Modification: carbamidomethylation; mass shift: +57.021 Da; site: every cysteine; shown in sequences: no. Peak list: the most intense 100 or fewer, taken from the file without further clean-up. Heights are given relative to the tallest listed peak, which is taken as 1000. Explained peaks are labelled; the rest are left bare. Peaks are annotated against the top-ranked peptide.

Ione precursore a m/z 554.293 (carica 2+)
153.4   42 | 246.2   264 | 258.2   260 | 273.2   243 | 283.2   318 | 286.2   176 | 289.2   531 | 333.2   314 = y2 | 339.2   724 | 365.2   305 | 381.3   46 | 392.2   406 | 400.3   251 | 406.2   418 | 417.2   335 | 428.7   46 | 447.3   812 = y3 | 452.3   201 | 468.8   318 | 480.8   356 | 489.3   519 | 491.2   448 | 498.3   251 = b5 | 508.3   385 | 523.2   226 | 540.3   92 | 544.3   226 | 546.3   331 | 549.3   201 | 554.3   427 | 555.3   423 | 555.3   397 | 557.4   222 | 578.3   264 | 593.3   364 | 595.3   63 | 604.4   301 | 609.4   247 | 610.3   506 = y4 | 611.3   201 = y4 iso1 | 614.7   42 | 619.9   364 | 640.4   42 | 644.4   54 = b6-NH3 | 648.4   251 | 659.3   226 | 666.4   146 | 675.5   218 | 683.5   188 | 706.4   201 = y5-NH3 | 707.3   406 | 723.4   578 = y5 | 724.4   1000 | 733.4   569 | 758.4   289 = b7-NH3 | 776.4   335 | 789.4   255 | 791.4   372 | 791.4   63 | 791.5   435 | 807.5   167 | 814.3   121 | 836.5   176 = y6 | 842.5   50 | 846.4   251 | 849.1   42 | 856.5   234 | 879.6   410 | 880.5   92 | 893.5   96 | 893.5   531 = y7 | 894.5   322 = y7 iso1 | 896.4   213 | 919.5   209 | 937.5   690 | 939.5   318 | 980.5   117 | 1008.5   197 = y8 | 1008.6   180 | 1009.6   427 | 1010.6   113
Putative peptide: VDGLLYNWK (0.90)
Modifications: none; Source protein: Protein PET10 (PET10, P36139); Protein positions: 97-105; Measured neutral mass: 1106.571 Da; Cleavage: one end was not made by the enzyme; Residues the ladder does not order: W8-K9

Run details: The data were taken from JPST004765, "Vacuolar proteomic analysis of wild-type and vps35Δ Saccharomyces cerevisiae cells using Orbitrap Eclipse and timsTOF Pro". Species of origin: Saccharomyces cerevisiae. Experimental condition: strain: BY4741; material: isolated vacuoles; genotype: wild type; time: stationary phase. Proteolysis was carried out with trypsin. Fragment tolerance: 0.5 m/z.